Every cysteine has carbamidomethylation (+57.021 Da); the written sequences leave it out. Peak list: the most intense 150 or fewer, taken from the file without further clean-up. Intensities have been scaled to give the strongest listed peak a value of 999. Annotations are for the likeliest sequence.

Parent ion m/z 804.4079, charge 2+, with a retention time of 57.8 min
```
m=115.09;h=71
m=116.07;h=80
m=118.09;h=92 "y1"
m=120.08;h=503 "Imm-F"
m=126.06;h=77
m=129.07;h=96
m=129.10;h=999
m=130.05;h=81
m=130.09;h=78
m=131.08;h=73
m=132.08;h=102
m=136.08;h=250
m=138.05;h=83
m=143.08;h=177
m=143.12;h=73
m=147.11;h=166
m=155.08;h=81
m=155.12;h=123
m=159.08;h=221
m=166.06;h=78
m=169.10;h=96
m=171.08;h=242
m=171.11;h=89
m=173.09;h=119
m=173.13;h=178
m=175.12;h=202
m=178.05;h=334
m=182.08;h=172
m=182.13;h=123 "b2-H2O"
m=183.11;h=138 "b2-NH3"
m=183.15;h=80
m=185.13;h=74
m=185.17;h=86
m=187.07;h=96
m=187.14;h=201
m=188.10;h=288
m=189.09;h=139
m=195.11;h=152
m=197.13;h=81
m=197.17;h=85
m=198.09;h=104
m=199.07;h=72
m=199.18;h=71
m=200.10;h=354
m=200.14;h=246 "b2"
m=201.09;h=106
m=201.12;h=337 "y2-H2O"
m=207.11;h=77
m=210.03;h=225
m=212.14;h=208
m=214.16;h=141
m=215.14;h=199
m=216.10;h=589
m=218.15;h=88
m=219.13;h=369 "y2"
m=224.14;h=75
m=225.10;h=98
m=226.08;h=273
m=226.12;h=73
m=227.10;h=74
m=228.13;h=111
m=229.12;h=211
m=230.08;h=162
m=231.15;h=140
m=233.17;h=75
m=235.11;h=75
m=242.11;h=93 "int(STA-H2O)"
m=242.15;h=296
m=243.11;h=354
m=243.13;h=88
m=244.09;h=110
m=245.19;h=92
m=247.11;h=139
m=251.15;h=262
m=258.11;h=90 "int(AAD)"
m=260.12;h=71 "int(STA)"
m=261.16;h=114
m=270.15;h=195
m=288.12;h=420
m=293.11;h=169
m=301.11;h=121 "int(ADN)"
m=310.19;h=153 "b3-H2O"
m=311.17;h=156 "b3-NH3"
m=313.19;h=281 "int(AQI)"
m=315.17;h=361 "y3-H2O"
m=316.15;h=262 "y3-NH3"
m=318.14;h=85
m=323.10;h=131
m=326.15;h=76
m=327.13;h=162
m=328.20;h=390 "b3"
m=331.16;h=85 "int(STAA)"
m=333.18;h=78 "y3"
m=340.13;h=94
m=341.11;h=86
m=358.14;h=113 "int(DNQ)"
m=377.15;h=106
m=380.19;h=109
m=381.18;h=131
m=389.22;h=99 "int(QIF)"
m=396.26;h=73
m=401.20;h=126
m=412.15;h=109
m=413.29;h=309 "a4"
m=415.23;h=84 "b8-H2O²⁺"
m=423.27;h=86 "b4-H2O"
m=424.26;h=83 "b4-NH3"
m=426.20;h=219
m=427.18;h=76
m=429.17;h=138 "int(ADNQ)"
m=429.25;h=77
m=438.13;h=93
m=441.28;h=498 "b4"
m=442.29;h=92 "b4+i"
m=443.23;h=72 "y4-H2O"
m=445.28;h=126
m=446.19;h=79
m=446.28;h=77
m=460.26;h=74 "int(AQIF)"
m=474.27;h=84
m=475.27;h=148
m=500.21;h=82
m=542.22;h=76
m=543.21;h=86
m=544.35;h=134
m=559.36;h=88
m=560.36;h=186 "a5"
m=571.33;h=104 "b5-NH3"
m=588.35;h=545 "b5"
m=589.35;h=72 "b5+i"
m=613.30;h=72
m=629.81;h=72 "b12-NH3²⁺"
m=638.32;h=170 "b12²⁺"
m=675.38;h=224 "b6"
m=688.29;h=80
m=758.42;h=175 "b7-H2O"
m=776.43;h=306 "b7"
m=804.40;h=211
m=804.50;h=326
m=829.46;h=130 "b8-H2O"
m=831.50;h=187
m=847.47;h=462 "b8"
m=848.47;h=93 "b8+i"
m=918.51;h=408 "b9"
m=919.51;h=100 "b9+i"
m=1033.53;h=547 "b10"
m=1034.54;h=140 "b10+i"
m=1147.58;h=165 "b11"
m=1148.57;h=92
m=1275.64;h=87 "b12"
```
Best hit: KAQIFSTAADNQNTV (confident)
Modifications: none | Calculated mass: 1606.7951 Da | Precursor error: +3.8 ppm | Intensity explained: 39% | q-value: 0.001 | Cleavage: one end was not made by the enzyme

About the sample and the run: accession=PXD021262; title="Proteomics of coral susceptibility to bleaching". Sample details: organism: Montipora capitata; material: coral tissue and skeletal matrix. Enzymatic digestion was performed using trypsin. The instrument in this experiment was Q Exactive; ions were fragmented by HCD.